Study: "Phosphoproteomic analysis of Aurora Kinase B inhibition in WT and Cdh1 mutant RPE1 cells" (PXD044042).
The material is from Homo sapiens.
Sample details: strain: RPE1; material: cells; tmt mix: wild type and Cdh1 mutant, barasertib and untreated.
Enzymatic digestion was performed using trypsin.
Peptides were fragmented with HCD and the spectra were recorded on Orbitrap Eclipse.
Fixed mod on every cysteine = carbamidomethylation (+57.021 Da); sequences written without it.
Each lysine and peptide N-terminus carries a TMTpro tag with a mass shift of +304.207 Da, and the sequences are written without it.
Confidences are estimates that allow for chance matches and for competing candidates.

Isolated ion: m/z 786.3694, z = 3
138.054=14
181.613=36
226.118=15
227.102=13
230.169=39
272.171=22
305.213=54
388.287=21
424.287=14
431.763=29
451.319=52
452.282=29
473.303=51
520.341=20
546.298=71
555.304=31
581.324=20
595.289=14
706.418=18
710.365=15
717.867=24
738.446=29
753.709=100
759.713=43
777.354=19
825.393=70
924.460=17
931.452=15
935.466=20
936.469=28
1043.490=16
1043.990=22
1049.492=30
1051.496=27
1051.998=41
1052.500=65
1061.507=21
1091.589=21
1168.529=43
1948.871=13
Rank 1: FEEDVEDGGDRWS(ph)K (99%)
Elemental formula: C87[13C]14H152N21[15N]4O37P; Monoisotopic mass: 2356.0870 Da; Mass error: -0.3 ppm; Matched intensity: 51%; Bonds covered: 8 of 13; Source protein: Sodium bicarbonate cotransporter 3 (SLC4A7, Q9Y6M7); Protein positions: 138-151; Protein's organism: Homo sapiens; Neutral mass: 2356.086 Da
Fragment annotation:
  451.319 y1 +K
  595.289 y7++
  452.282 b1 +F
  581.324 b2 +E
  710.365 b3 +E
  825.393 b4 +D
  924.460 b5 +V
  1168.529 b7 +ED
  777.354 b11++
  520.341 y2-H3PO4
  706.418 y3-H3PO4
  431.763 y4-H3PO4++
  1091.589 y7-H3PO4
  546.298 y7-H3PO4++
  717.867 y10-H3PO4++
  424.287 a1
  753.709 precursor-H3PO4+++
  305.213 tag ion